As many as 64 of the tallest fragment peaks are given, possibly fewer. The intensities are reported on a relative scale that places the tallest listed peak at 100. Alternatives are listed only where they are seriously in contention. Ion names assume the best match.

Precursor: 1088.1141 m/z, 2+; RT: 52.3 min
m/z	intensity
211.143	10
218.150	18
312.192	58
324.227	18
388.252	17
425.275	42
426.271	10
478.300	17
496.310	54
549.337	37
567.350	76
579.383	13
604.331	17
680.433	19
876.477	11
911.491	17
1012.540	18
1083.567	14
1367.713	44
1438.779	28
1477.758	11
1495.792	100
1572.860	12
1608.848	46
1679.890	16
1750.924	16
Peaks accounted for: y2 +AK 218.150, y4 +AV 388.252, y6 +TD 604.331, y9 +HAV 911.491, y10 +T 1012.540, y11 +A 1083.567, y14 +GNL 1367.713, y15 +A 1438.779, y16 +G 1495.792, y17 +L 1608.848, y18 +A 1679.890, y19 +A 1750.924, b3 +TPL 312.192, b4 +L 425.275, b5 +A 496.310, b6 +A 567.350, b7 +L 680.433, y16-H2O 1477.758, b5-H2O 478.300, b6-H2O 549.337, internal-PL 211.143, internal-PLL 324.227, internal-PLLAAL 579.383
Suggested sequence: TPLLAALGAGNLATHAVTDAVAK (confident)
Modified residues: none | Chemical formula: C96H163N27O30 | Calculated monoisotopic mass: 2174.2059 Da | Error: +3.6 ppm | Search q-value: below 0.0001 | From protein: Membrane spanning protein (RAM_02195, A0A9R0NQV5) | Protein's organism: Amycolatopsis mediterranei | Order taken from the database: T1-L3, G10-L12, H15-V17, T18-D19, A20-V21, A22-K23

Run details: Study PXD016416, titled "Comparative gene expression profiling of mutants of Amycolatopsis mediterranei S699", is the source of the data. Source organism: Amycolatopsis mediterranei S699. The sample: material: cells. The sample was digested using trypsin. Instrument | Q Exactive.